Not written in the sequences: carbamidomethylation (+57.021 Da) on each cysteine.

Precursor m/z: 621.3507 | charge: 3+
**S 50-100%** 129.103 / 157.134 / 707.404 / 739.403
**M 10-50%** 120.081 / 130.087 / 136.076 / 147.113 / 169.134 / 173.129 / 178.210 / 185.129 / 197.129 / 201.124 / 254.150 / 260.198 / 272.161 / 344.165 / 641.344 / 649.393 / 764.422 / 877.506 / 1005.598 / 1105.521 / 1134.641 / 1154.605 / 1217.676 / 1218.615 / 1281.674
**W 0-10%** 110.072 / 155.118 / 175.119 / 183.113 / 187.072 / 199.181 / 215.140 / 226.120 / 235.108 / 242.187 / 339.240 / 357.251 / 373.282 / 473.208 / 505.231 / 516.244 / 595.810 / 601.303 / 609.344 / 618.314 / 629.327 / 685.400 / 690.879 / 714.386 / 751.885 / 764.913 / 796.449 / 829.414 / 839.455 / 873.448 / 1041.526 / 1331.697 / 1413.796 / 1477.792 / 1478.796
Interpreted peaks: 147.113 y1 +K, 260.198 y2 +L, 373.282 y3 +L, 649.393 y5 +FE, 764.422 y6 +D, 877.506 y7 +I, 1005.598 y8 +K, 1134.641 y9 +E, 1281.674 y10 +M[Oxidation], 641.344 y10++, 690.879 y11++ +V, 1477.792 y12 +P, 739.403 y12++, 839.455 y14++ +SI, 185.129 b2 +AL, 272.161 b3 +S, 129.103 y1-H2O, 130.087 y1-NH3, 242.187 y2-H2O, 1217.676 y10-CH4SO, 609.344 y10-CH4SO++, 1413.796 y12-CH4SO, 707.404 y12-CH4SO++, 254.150 b3-H2O, 157.134 a2, 169.134 int PV-CO, 173.129 int LS-CO, 183.113 int LS-H2O, 197.129 int PV, 201.124 int LS, 344.165 int PVM[Oxidation], 473.208 int PVM[Oxidation]E, 505.231 int IDFE, 601.303 int PVM[Oxidation]EK, 714.386 int PVM[Oxidation]EKI, 120.081 imm F, 1478.796 y12 iso1
Putative IDs:
1. ALSIPVM[Oxidation]EKIDFELLK 0.99
PTMs: oxidation on M7
Molecular formula: C86H144N18O25S
Precursor error: +1.7 ppm
Precursor neutral mass: 1861.030 Da

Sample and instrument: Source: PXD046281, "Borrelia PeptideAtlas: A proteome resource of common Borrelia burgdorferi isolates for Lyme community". The specimen is from Borreliella burgdorferi.